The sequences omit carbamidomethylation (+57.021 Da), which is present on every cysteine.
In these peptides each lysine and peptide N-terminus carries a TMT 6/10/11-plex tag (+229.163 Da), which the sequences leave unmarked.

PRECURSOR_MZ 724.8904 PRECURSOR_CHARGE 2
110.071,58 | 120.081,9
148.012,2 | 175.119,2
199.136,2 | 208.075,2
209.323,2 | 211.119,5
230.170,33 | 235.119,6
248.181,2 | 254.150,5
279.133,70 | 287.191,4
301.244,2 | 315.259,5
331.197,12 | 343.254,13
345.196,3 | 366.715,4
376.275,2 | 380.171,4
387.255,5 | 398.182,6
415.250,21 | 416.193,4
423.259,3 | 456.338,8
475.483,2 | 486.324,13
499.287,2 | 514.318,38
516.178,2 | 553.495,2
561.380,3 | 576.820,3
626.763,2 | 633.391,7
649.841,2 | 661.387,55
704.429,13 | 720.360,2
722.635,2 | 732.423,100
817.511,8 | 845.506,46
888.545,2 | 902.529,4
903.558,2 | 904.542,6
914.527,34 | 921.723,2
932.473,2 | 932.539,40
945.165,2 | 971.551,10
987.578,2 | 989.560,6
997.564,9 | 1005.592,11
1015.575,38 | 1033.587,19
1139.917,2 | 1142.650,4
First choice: GQVFALSTHPY
Chance of being right: 99%
Mods: only the fixed ones | Calculated mass: 1447.7663 Da | Bonds covered: 9 of 10 | Protein match: Pumilio homolog 1 (Pum1, Q80U78) | Taxon: Mus musculus | Precursor neutral mass: 1447.766 Da | Peptide ends: one end was not made by the enzyme
Matched peaks: b5+ 732.423, y2+ 279.133, immonium H 110.071, b4+ 661.387, b6+ 845.506, b7+ 932.539, b3+ 514.318, b8-H2O+ 1015.575, b7-H2O+ 914.527, intact tag 230.170, b2+ 415.250, b8+ 1033.587, a5+ 704.429, a3+ 486.324, a8+ 1005.592, immonium F 120.081, a6+ 817.511, a4+ 633.391, y3-H2O+ 398.182, internal-HP 235.119, a7+ 904.542, a2+ 387.255, b1+ 287.191, y3+ 416.193, b9-H2O++ 576.820

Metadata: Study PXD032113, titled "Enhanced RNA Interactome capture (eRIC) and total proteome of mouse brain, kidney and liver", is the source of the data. In terms of species, the sample is from Mus musculus. Conditions of this sample: strain: C57BL/6J; genotype: wild type. The proteins underwent trypsin digestion. Spectra were acquired on Orbitrap Fusion Lumos.